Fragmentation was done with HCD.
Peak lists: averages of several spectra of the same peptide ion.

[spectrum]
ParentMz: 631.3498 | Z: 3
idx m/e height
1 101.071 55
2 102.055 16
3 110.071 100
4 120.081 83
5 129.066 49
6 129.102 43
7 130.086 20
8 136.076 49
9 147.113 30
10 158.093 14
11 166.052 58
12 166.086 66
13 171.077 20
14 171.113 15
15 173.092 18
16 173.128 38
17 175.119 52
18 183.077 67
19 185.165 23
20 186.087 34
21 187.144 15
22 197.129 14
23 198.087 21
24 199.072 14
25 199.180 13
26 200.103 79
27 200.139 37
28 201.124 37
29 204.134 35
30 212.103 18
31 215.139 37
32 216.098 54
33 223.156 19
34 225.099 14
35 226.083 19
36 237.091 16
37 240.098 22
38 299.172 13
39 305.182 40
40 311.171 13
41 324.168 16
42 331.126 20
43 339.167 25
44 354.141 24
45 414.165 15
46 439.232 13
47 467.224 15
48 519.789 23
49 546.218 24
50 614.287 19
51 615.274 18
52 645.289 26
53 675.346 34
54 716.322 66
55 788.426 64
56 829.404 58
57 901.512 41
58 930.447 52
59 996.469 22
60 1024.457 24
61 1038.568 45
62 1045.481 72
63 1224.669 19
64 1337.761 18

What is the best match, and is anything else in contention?
#1 AQQNILSVHILNQQTGK (0.99)

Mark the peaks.
y1 147.113 | y2 204.134 | y3 305.182 | y6 675.346 | y7 788.426 | y8 901.512 | y9 1038.568 | y9(2+) 519.789 | y11 1224.669 | y12 1337.761 | b2 200.103 | y1-18 129.102 | y1-17 130.086 | b2-17 183.077 | int(SVH) 324.168 | Q immonium 101.071 | H immonium 110.071

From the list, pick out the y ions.
y1, y2, y3, y6, y7, y8, y9, y11 and y12.